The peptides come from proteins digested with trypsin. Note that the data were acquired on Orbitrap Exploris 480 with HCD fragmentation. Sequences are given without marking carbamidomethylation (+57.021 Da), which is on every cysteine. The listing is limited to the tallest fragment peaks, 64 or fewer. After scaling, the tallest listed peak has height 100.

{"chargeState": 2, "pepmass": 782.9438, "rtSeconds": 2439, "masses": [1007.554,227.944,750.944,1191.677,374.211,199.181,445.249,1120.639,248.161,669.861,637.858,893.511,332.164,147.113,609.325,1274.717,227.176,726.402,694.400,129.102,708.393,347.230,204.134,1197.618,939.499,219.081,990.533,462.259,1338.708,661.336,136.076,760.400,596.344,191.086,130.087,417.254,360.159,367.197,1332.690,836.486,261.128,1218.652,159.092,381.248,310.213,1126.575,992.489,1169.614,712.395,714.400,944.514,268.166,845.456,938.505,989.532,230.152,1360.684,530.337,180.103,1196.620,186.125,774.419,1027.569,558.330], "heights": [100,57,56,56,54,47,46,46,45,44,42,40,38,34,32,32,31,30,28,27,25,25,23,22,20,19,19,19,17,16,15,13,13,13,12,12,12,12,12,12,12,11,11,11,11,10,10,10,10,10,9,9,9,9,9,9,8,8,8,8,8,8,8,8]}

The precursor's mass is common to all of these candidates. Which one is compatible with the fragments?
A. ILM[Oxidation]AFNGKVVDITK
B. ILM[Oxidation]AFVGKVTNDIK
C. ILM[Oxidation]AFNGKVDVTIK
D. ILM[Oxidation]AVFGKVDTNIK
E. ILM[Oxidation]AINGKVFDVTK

Option: E; peptide: ILM[Oxidation]AINGKVFDVTK. Per candidate, the matched b and y ions number 12 for A, 10 for B, 11 for C, 10 for D and 20 for E.

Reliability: 0.99
Fragment assignments:
* 129.10 = y1-H2O
* 130.09 = y1-NH3
* 147.11 = y1
* 186.13 = internal-GK
* 191.09 = internal-M[Oxidation]A-CO
* 199.18 = a2
* 219.08 = internal-M[Oxidation]A
* 227.18 = b2
* 230.15 = y2-H2O
* 248.16 = y2
* 261.13 = internal-LM[Oxidation]
* 310.21 = b3-CH4SO
* 332.16 = internal-LM[Oxidation]A
* 347.23 = y3
* 374.21 = b3
* 381.25 = b4-CH4SO
* 417.25 = a4
* 445.25 = b4
* 462.26 = y4
* 530.34 = a5
* 558.33 = b5
* 596.34 = y11++
* 609.33 = y5
* 637.86 = y12-CH4SO++
* 669.86 = y12++
* 694.40 = y13-CH4SO++
* 708.39 = y6
* 726.40 = y13++
* 750.94 = prec-CH4SO++
* 836.49 = y7
* 893.51 = y8
* 990.53 = y9-NH3
* 1007.55 = y9
* 1120.64 = y10
* 1191.68 = y11
* 1218.65 = b11
* 1274.72 = y12-CH4SO
* 1338.71 = y12